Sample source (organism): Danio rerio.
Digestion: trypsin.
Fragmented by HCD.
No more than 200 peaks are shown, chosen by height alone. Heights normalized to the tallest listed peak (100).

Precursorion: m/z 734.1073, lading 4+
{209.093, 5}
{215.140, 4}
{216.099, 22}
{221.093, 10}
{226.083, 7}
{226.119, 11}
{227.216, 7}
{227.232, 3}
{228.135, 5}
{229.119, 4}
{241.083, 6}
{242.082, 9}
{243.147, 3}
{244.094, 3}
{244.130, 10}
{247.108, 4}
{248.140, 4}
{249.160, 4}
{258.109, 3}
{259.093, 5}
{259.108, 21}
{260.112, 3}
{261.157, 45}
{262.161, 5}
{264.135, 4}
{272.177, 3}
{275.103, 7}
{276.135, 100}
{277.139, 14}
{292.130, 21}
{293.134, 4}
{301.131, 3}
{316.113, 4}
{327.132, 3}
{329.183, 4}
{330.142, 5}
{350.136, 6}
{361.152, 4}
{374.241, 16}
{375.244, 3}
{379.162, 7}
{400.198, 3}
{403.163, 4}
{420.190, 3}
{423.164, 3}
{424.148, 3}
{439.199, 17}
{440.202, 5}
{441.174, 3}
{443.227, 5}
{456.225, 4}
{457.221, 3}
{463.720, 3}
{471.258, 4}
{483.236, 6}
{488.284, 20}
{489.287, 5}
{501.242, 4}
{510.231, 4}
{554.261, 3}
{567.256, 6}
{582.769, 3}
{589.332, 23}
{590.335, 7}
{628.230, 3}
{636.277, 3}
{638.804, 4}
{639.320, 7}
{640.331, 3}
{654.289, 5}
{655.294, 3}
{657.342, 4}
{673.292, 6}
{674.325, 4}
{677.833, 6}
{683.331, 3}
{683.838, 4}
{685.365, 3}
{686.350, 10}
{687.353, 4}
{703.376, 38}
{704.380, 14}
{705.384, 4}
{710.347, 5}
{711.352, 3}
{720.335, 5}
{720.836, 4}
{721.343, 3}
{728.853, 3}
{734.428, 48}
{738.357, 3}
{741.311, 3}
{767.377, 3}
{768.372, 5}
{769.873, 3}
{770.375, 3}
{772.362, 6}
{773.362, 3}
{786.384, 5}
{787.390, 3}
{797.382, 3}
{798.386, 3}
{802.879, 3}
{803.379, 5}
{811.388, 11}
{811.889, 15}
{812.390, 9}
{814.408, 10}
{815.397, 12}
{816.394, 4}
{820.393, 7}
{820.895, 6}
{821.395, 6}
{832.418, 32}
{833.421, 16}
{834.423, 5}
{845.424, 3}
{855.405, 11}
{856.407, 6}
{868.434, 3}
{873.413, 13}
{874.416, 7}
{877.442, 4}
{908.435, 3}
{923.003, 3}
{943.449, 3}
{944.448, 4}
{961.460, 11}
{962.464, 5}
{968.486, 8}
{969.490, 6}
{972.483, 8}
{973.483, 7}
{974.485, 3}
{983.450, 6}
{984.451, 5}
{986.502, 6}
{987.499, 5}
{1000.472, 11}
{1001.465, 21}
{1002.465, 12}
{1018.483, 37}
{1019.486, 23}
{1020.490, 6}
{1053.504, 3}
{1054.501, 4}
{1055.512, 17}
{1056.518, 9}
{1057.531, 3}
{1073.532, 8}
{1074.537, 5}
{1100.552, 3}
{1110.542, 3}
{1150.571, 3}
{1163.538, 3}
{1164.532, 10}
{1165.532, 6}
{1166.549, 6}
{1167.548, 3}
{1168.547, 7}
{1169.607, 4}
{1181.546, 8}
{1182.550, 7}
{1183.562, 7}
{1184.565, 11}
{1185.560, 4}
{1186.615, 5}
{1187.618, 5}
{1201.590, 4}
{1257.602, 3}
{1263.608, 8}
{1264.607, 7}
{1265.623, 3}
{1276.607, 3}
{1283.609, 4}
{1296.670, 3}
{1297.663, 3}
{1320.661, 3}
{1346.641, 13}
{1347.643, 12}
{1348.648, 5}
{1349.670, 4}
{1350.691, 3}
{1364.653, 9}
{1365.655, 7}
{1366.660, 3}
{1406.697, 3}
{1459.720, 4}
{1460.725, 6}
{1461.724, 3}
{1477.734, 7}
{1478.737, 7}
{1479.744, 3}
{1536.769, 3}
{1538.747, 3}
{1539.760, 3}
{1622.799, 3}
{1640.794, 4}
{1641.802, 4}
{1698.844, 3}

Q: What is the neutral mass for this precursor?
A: The neutral mass is 2932.400 Da, from (m/z − 1.00728) × 4.

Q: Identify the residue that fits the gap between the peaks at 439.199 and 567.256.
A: With a residue mass of 128.059, glutamine (Q) matches the gap of 128.057.

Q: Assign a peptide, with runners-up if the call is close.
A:
1) FQYQSLSEGVHYVTLYGEENTNINK [firm, 99%]

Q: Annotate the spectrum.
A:
  261.157 y2+
  374.241 y3+
  488.284 y4+
  589.332 y5+
  703.376 y6+
  832.418 y7+
  961.460 y8+
  1018.483 y9+
  1181.546 y10+
  276.135 b2+
  439.199 b3+
  567.256 b4+
  654.289 b5+
  767.377 b6+
  983.450 b8+
  1276.607 b11+
  638.804 b11++
  720.335 b12++
  769.873 b13++
  820.393 b14++
  243.147 y2-H2O+
  244.130 y2-NH3+
  471.258 y4-NH3+
  685.365 y6-H2O+
  686.350 y6-NH3+
  814.408 y7-H2O+
  815.397 y7-NH3+
  943.449 y8-H2O+
  1000.472 y9-H2O+
  1001.465 y9-NH3+
  1163.538 y10-H2O+
  582.769 y10-NH3++
  1477.734 y13-NH3+
  1640.794 y14-NH3+
  259.108 b2-NH3+
  636.277 b5-H2O+
  811.388 b14-H2O++
  248.140 a2+
  215.140 internal TL
  216.099 internal QS
  221.093 internal YG
  226.083 internal EN-H2O
  228.135 internal NI
  241.083 internal EE-H2O
  244.094 internal EN
  259.093 internal EE
  264.135 internal QY-CO
  292.130 internal QY
  301.131 internal HY
  316.113 internal GEE
  329.183 internal QSL
  330.142 internal NTN
  350.136 internal YGE
  361.152 internal YQS-H2O
  379.162 internal YQS
  400.198 internal VHY
  420.190 internal QYQ
  443.227 internal NTNI
  457.221 internal GVHY
  260.112 b2-NH3+ M+1
  262.161 y2+ M+1
  277.139 b2+ M+1
  293.134 internal QY M+1
  375.244 y3+ M+1
  440.202 b3+ M+1
  489.287 y4+ M+1
  590.335 y5+ M+1
  655.294 b5+ M+1
  687.353 y6-NH3+ M+1
  704.380 y6+ M+1
  705.384 y6+ M+2
  720.836 b12++ M+1
  721.343 b12++ M+2
  770.375 b13++ M+1
  811.889 b14-H2O++ M+1
  812.390 b14-H2O++ M+2
  816.394 y7-NH3+ M+1
  820.895 b14++ M+1
  821.395 b14++ M+2
  833.421 y7+ M+1
  834.423 y7+ M+2
  962.464 y8+ M+1
  984.451 b8+ M+1
  1002.465 y9-NH3+ M+1
  1019.486 y9+ M+1
  1020.490 y9+ M+2
  1182.550 y10+ M+1
  1183.562 y10+ M+2
  1478.737 y13-NH3+ M+1
  1479.744 y13-NH3+ M+2
  1641.802 y14-NH3+ M+1

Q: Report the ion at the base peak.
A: You are looking at b2+ at m/z 276.135, which corresponds to the first 2 residues (FQ), charge 1+.

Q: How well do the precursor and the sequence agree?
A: Error +4.1 ppm vs. calculated m/z 734.1043.

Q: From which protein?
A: Tudor domain-containing 6 (tdrd6, F1R237), residues 390 to 414 (other genes whose proteins hold it: 1).